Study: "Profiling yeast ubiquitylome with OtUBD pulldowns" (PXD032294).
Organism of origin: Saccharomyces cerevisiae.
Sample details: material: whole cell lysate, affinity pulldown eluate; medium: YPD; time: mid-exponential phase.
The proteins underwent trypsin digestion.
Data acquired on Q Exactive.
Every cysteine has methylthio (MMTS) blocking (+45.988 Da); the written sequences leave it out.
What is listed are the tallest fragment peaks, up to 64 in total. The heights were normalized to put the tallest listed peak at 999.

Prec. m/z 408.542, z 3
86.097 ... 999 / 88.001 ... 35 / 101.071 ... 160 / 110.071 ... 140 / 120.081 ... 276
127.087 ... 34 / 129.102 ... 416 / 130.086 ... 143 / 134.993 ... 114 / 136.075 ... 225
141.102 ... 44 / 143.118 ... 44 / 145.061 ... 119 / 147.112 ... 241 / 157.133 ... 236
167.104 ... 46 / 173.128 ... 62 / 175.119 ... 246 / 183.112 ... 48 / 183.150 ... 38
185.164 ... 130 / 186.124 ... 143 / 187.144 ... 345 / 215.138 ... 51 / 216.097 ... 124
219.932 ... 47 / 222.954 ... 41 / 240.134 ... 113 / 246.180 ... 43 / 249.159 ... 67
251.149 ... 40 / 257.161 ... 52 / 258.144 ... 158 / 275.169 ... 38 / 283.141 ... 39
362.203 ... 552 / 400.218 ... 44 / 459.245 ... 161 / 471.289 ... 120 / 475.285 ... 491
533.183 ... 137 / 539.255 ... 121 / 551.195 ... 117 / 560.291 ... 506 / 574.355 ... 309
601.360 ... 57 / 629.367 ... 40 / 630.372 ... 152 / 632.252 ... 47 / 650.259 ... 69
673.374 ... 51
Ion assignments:
- 147.112: y1 +K
- 275.169: y2 +Q
- 362.203: y3 +S
- 475.285: y4 +I
- 574.355: y5 +V
- 186.124: b2 +GK
- 551.195: b5 +DCT
- 650.259: b6 +V
- 539.255: b10²⁺
- 129.102: y1-H2O
- 130.086: y1-NH3
- 257.161: y2-H2O
- 258.144: y2-NH3
- 283.141: b3-H2O
- 533.183: b5-H2O
- 632.252: b6-H2O
- 216.097: int(SQ)
- 86.097: imm L/I
- 101.071: imm Q
Candidate: GKDCTVVISQK
Probability: 0.99
Other candidates: -
PTMs: only the fixed ones; Molecular formula: C50H90N14O17S2; Matched intensity: 54%; Species: Saccharomyces cerevisiae; Observed mass: 1222.604 Da